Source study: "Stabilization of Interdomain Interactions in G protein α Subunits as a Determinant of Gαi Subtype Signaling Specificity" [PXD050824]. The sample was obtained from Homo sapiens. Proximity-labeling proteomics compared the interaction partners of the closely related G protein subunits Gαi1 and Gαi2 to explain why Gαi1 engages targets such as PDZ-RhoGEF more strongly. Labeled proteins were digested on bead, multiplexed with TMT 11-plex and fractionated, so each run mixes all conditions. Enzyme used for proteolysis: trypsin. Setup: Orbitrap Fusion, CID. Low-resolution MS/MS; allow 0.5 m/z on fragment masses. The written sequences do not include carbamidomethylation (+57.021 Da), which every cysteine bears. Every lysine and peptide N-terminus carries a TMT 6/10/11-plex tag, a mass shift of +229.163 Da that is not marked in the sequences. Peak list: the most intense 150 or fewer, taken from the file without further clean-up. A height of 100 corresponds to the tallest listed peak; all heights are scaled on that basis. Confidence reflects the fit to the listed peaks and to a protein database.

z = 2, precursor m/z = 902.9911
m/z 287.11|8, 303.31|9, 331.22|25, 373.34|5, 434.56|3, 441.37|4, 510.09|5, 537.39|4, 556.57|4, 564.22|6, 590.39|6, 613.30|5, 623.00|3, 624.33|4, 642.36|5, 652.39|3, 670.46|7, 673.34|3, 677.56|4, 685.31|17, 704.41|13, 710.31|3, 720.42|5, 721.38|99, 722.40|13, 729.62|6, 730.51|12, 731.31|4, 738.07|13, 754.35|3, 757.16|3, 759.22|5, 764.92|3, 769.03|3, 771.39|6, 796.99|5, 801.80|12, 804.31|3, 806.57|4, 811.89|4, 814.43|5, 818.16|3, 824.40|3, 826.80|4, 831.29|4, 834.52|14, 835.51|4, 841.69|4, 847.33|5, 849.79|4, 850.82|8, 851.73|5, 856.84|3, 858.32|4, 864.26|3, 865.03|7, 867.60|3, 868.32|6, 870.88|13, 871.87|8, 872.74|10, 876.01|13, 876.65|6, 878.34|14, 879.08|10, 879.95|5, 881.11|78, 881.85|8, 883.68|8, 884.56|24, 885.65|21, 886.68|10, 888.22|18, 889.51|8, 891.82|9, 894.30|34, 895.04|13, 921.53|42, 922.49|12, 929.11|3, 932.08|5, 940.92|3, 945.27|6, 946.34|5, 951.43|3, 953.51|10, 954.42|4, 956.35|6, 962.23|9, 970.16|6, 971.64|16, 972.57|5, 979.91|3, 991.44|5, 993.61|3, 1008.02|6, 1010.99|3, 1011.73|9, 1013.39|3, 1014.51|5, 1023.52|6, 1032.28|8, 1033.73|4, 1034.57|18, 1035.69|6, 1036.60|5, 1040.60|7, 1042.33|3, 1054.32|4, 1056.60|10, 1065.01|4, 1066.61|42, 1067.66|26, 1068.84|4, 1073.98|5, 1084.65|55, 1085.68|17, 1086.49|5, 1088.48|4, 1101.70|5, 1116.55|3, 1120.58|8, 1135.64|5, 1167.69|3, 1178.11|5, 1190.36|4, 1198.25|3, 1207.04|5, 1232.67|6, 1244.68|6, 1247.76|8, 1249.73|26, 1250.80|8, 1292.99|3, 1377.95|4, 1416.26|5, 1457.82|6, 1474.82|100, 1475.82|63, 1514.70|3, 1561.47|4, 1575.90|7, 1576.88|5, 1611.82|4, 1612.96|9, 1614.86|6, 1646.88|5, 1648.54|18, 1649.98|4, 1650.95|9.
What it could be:
1. TPQNTISIPYASQR	0.99
Modifications: only the fixed ones | Molecular formula: C76[13C]4H130N21[15N]O25 | Precursor error: -0.3 ppm | Share of listed intensity explained: 48% | Bond coverage: 8 of 13 | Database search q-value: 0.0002 | Order not shown by the fragments: P2-Q3, Y10-R14
Ions assigned: 624.33 [y5]; 721.38 [y6]; 834.52 [y7]; 921.53 [y8]; 1034.57 [y9]; 1135.64 [y10]; 1249.73 [y11]; 1474.82 [y13]; 738.07 [y13^2]; 331.22 [b1]; 670.46 [b4]; 771.39 [b5]; 884.56 [b6]; 971.64 [b7]; 1084.65 [b8]; 704.41 [y6-17]; 1232.67 [y11-17]; 1457.82 [y13-17]; 652.39 [b4-18]; 754.35 [b5-17]; 867.60 [b6-17]; 953.51 [b7-18]; 1066.61 [b8-18]; 1612.96 [b13-18]; 642.36 [a4]; 303.31 [a1 or y2]; 894.30 [p-18^2]; 722.40 [y6 isotope]; 835.51 [y7 isotope]; 922.49 [y8 isotope]; 954.42 [b7-18 isotope]; 972.57 [b7 isotope]; 1035.69 [y9 isotope]; 1085.68 [b8 isotope]; 1250.80 [y11 isotope]; 1475.82 [y13 isotope]